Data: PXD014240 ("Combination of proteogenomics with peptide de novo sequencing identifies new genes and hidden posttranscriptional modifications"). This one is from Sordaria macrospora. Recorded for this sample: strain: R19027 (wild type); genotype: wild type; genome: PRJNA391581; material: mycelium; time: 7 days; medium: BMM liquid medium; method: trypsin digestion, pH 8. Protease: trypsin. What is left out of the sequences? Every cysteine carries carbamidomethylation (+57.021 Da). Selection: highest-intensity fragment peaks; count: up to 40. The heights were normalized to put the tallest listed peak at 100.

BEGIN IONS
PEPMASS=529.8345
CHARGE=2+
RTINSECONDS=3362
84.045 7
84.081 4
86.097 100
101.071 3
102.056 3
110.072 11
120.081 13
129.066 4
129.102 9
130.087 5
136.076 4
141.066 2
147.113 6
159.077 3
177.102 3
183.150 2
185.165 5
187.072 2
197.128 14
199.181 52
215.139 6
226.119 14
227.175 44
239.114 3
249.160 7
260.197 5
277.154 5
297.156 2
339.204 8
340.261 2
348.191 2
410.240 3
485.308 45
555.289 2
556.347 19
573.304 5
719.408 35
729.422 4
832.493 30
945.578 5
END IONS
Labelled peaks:
| m/z | ion |
|---|---|
| 147.113 | y1 +K |
| 260.197 | y2 +L |
| 485.308 | y4 +PQ |
| 556.347 | y5 +A |
| 719.408 | y6 +Y |
| 832.493 | y7 +I |
| 945.578 | y8 +L |
| 227.175 | b2 +IL |
| 340.261 | b3 +I |
| 129.102 | y1-H2O |
| 130.087 | y1-NH3 |
| 199.181 | a2 |
| 226.119 | PQ internal |
| 249.160 | IY-CO internal |
| 277.154 | IY internal |
| 297.156 | APQ internal |
| 339.204 | PQL internal |
| 348.191 | IYA internal |
| 410.240 | APQL internal |
| 84.045 | Q-NH3 immonium |
| 84.081 | K-NH3 immonium |
| 86.097 | L/I immonium |
| 101.071 | Q immonium |
| 136.076 | Y immonium |
Best candidate: ILIYAPQLK [99%]
Modifications: none; Explained intensity: 84%; Bonds covered: 7 of 8; Protein: Peroxin 22-like protein (SMACR_07788, A0A8S8ZNP8); Neutral mass: 1057.654 Da; Residues whose order the peaks leave open: P6-Q7